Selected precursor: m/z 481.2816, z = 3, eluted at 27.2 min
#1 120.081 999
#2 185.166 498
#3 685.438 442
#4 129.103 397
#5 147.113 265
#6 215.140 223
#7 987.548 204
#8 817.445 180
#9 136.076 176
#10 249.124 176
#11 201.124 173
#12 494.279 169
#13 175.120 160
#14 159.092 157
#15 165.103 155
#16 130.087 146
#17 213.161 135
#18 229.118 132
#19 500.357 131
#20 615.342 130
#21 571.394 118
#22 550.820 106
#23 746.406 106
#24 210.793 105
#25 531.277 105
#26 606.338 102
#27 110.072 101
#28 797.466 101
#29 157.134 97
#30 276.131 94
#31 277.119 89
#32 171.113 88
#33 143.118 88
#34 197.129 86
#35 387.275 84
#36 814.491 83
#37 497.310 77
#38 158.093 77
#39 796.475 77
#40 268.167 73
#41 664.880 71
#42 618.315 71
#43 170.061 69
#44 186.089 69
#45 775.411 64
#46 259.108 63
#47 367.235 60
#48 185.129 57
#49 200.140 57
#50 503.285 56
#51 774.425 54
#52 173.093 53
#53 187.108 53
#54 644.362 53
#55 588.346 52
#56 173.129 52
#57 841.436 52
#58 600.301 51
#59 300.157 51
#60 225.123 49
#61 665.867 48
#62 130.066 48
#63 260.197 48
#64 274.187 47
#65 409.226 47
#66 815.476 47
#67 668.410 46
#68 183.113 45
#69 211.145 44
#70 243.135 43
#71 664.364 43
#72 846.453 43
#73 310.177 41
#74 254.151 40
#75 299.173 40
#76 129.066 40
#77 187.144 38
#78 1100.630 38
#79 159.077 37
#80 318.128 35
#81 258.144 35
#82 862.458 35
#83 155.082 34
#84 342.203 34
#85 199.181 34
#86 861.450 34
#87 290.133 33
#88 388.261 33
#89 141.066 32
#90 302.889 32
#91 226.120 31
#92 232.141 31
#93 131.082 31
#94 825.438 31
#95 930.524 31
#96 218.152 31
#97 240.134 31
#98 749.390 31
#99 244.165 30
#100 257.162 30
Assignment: DLLLGLALPYPEK
Assignment confidence: 99%
Molecular formula: C69H112N14O19; Calculated mass: 1440.8228 Da; Precursor error: +0.1 ppm; Explained intensity: 24%; Bond coverage: 8 of 12; Species: Homo sapiens
Fragment ions: 129.103 [y1-H2O], 130.066 [y2-NH3++], 130.087 [y1-NH3], 136.076 [imm(Y)], 147.113 [y1], 187.108 [y3++], 201.124 [a2], 229.118 [b2], 258.144 [y2-H2O], 342.203 [b3], 409.226 [y7++], 494.279 [y9++], 550.820 [y10++], 746.406 [y6], 817.445 [y7], 930.524 [y8], 987.548 [y9], 1100.630 [y10]

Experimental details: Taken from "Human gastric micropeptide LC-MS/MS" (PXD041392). Organism: Homo sapiens. Proteins were cut into peptides with trypsin. Mass spectrometer Orbitrap Fusion Lumos, fragmentation HCD.